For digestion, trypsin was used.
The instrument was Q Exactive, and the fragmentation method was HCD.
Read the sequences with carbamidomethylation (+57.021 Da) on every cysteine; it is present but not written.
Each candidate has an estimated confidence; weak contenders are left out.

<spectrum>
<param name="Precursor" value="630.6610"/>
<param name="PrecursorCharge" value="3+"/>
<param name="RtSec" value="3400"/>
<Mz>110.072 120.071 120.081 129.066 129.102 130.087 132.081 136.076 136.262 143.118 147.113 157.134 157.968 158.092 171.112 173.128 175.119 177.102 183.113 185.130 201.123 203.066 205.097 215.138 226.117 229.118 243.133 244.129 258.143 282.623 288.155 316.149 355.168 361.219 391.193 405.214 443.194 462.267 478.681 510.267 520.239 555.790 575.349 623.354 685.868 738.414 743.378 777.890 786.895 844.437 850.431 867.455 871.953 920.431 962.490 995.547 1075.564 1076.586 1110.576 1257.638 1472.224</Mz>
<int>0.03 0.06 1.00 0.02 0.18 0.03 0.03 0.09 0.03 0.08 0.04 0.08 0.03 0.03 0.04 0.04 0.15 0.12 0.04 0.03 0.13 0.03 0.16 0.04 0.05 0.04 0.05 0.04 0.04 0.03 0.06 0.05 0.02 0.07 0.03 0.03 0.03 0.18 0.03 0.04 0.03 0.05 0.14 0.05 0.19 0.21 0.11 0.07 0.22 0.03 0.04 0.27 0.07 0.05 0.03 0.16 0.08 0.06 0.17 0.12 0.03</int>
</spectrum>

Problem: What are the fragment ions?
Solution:
y1 +R: 175.119
y3 +SV: 361.219
y4 +T: 462.267
y5 +L: 575.349
y6 +Y: 738.414
y7 +E: 867.455
y8 +K: 995.547
y9 +D: 1110.576
y9++: 555.790
y10 +F: 1257.638
y11++ +L: 685.868
y12++ +N(+0.98): 743.378
y13++ +S: 786.895
y15++ +GI: 871.953
b2 +FG: 205.097
b4 +IS: 405.214
b5 +N(+0.98): 520.239
y1-NH3: 158.092
y7-NH3: 850.431
y13-H2O++: 777.890
a2: 177.102
int GI-CO: 143.118
int GI: 171.112
int IS-CO: 173.128
int IS-H2O: 183.113
int IS: 201.123
int SN(+0.98): 203.066
int LT: 215.138
int N(+0.98)L: 229.118
int DK: 244.129
int KE: 258.143
int TSV: 288.155
int ISN(+0.98): 316.149
Imm-F: 120.081
Imm-Y: 136.076

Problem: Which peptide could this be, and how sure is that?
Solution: FGISN(+0.98)LFDKEYLTSVR
ID confidence: firm